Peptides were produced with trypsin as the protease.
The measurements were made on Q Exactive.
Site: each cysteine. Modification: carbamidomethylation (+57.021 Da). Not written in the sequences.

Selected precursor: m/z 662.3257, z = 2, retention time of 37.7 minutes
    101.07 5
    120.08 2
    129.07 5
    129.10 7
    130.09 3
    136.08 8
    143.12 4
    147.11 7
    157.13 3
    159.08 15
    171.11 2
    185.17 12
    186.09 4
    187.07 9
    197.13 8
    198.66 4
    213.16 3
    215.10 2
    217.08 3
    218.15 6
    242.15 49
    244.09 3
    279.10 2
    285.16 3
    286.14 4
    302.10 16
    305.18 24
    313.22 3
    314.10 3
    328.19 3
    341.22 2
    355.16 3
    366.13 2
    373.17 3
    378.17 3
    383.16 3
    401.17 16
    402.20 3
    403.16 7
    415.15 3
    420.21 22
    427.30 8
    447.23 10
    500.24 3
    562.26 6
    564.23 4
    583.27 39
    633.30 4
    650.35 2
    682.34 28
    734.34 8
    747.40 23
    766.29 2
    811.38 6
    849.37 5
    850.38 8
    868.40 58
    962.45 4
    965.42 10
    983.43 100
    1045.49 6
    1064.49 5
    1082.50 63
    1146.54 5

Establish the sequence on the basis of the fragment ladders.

Precursor record: m/z 662.3257 | charge 2+ | neutral mass 1322.637 Da.

The y series is read from the C-terminus and starts from water plus a proton (19.018):
y1 147.11: +128.09 = K
y2 218.15: +71.04 = A
y3 305.18: +87.03 = S
y4 420.21: +115.03 = D
y5 583.27: +163.06 = Y
y6 682.34: +99.07 = V
y7 811.38: +129.04 = E
y8 868.40: +57.02 = G
y9 983.43: +115.03 = D
y10 1082.50: +99.07 = V
Difference between MH+ and the last y ion: 241.14 = a gap, perhaps L/I + Q

The b series goes from the N-terminus, and its starting value is a proton (1.007):
b? 129.07: +128.06 = a gap, perhaps Q, or A + G
b? 242.15: +113.08 = L/I
b? 341.22: +99.07 = V

Putting the steps together: [128.06]LVDGEVYDSAK. This is not a full sequence. L is written for L/I.

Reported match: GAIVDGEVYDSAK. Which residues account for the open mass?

- GA: calculated 128.059, observed 128.06
Total: 1322.635 Da calculated, 1322.637 Da from the precursor.

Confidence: almost certain, 99%
Peak identities: {"101.07": "a2", "129.07": "b2", "129.10": "y1-H2O", "130.09": "y1-NH3", "136.08": "imm(Y)", "147.11": "y1", "159.08": "int SA", "185.17": "int IV-CO", "187.07": "int GE", "213.16": "int IV", "215.10": "int VD", "218.15": "y2", "242.15": "b3", "279.10": "int YD", "286.14": "int GEV", "302.10": "int DGE", "305.18": "y3", "313.22": "a4", "328.19": "int IVD", "341.22": "b4", "366.13": "int YDS", "378.17": "int VYD", "401.17": "int VDGE", "402.20": "y4-H2O", "420.21": "y4", "583.27": "y5", "682.34": "y6", "811.38": "y7", "868.40": "y8", "965.42": "y9-H2O", "983.43": "y9", "1064.49": "y10-H2O", "1082.50": "y10"}